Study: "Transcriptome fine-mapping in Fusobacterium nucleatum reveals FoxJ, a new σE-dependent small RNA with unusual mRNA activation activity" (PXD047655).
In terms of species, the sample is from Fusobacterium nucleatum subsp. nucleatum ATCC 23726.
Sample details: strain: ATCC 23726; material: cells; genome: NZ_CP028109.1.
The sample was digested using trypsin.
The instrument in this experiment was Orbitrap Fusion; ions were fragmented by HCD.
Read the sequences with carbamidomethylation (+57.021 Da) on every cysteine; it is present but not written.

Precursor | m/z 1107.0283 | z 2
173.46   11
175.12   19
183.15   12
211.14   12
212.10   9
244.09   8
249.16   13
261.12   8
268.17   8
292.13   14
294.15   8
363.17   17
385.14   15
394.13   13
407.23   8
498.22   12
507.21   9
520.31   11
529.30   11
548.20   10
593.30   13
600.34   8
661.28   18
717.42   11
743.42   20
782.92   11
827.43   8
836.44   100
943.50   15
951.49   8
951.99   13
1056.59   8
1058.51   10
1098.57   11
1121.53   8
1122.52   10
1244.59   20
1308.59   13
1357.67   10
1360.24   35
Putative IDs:
- IYDDATLIWNENTAGEIM[Oxidation]K - strong
PTMs: oxidation on M18 | Explained intensity: 26% | Bonds covered: 6 of 18 | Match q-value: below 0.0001 | Taxon: Fusobacterium nucleatum | Neutral mass: 2212.042 Da
Explained peaks: 249.16 is a2; 294.15 is y2; 407.23 is y3; 507.21 is b4; 529.30 is y5-CH4SO; 593.30 is y5; 600.34 is y6-CH4SO; 661.28 is b6-H2O; 1058.51 is y10-CH4SO; 1122.52 is y10; 1244.59 is y11-CH4SO; 1308.59 is y11; 1357.67 is y12-CH4SO